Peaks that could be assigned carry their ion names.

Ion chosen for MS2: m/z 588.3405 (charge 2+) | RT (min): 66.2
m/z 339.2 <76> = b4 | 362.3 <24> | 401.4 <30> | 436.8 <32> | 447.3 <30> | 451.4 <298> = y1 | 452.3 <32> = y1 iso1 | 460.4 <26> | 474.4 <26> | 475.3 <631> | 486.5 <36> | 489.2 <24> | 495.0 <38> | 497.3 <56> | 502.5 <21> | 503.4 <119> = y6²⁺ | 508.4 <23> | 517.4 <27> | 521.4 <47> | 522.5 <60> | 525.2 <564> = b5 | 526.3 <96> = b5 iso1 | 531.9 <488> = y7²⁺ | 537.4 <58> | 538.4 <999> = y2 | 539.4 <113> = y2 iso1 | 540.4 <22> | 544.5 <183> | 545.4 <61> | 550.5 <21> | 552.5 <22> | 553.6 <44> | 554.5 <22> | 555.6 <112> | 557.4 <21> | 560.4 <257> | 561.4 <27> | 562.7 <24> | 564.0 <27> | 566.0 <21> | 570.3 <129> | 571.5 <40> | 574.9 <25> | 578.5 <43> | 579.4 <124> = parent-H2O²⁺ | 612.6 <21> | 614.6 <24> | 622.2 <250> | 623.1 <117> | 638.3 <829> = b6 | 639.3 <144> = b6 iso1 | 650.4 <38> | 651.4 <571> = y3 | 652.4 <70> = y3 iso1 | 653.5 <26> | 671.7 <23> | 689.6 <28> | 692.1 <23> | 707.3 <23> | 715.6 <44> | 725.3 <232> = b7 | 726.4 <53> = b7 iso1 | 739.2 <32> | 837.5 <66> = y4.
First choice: [Acetyl]-AGPAWISK[TMTpro] 98%
PTMs: acetylation on the N-terminus and a TMTpro tag on K8; Formula: C49[13C]7H87N11[15N]2O14; Protein match: Isocitrate dehydrogenase [NAD] subunit alpha, mitochondrial (IDH3A, P50213); Residues: 2-9; Protein's organism: Homo sapiens; Neutral mass: 1174.666 Da

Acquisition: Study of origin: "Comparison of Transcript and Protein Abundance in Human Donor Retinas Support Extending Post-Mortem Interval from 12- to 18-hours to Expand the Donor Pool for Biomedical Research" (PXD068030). The material is from Homo sapiens. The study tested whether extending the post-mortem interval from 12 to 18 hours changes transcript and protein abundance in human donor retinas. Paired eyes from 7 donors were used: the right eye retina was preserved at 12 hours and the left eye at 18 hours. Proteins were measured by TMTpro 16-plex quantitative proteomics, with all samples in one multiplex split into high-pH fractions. Sample details: material: retina (macular punch inferior to fovea); mixed in multiplex: post-mortem interval 12 h and 18 h, 7 donors; fraction: high pH fraction 24% acetonitrile. For digestion, trypsin was used. MS instrument: Orbitrap Eclipse | fragmentation: CID. Expect fragment mass errors of up to 0.5 m/z.